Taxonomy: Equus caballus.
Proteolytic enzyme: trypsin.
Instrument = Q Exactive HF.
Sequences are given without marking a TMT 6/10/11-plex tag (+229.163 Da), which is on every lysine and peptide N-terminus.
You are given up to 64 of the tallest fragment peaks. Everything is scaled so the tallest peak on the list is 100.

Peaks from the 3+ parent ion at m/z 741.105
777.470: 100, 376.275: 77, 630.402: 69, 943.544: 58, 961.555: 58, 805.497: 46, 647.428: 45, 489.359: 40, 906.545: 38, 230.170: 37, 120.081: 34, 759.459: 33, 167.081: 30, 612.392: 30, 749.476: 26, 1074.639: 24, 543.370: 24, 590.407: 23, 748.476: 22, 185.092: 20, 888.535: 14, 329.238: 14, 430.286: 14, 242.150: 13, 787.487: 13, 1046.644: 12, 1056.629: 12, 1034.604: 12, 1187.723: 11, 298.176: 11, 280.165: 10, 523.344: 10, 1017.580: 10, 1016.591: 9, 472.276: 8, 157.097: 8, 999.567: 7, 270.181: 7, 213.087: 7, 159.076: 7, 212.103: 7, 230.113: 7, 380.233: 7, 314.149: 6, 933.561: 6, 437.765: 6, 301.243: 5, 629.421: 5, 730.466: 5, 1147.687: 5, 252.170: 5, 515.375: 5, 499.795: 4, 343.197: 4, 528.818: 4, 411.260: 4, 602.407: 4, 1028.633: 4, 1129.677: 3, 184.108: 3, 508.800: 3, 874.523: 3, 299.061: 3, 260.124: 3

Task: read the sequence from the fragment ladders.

Precursor: m/z 741.105; charge: 3+; neutral mass: 2220.293 Da.

y series, reading in from the C-terminus, initial value water plus a proton (19.018):
y1 376.275: +357.257 = K(+229.16)
y2 489.359: +113.084 = L/I
y3 590.407: +101.048 = T
y4 647.428: +57.021 = G
y5 748.476: +101.048 = T
y6 805.497: +57.021 = G
y7 906.545: +101.048 = T
y8 1034.604: +128.059 = Q
y9 1147.687: +113.083 = L/I
Gap between the last y ion and the whole peptide (MH+): 1073.61 = residues left unassigned

b series, read from the N-terminus, beginning at a proton (1.007):
b1 329.238: +328.231 = V with the terminal +229.16
b2 430.286: +101.048 = T
b3 543.370: +113.084 = L/I
b4 630.402: +87.032 = S
b5 777.470: +147.068 = F
b6 874.523: +97.053 = P
b7 961.555: +87.032 = S
b8 1074.639: +113.084 = L/I
b9 1187.723: +113.084 = L/I

The assignment is VTLSFPSILQTGTGTLK, and calculation gives its mass as 2220.314 Da. The masses do not tell L from I, so that choice is not read from the ladders.

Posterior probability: 99%
Fragment annotation:
m/z 376.28: y1
m/z 489.36: y2
m/z 590.41: y3
m/z 647.43: y4
m/z 748.48: y5
m/z 805.50: y6
m/z 906.55: y7
m/z 1034.60: y8
m/z 1147.69: y9
m/z 329.24: b1
m/z 430.29: b2
m/z 543.37: b3
m/z 630.40: b4
m/z 777.47: b5
m/z 874.52: b6
m/z 961.56: b7
m/z 1074.64: b8
m/z 1187.72: b9
m/z 629.42: y4-H2O
m/z 730.47: y5-H2O
m/z 787.49: y6-H2O
m/z 888.54: y7-H2O
m/z 1016.59: y8-H2O
m/z 1017.58: y8-NH3
m/z 508.80: y8-H2O++
m/z 1129.68: y9-H2O
m/z 612.39: b4-H2O
m/z 759.46: b5-H2O
m/z 943.54: b7-H2O
m/z 1056.63: b8-H2O
m/z 301.24: a1
m/z 515.38: a3
m/z 602.41: a4
m/z 749.48: a5
m/z 933.56: a7
m/z 1046.64: a8
m/z 157.10: PS-CO internal
m/z 159.08: TG internal
m/z 167.08: PS-H2O internal
m/z 185.09: PS internal
m/z 212.10: QT-H2O internal
m/z 230.11: QT internal
m/z 242.15: LQ internal
m/z 260.12: TGT internal
m/z 280.17: PSI-H2O internal
m/z 298.18: PSI internal
m/z 343.20: LQT internal
m/z 411.26: PSIL internal
m/z 120.08: F immonium
m/z 230.17: tag ion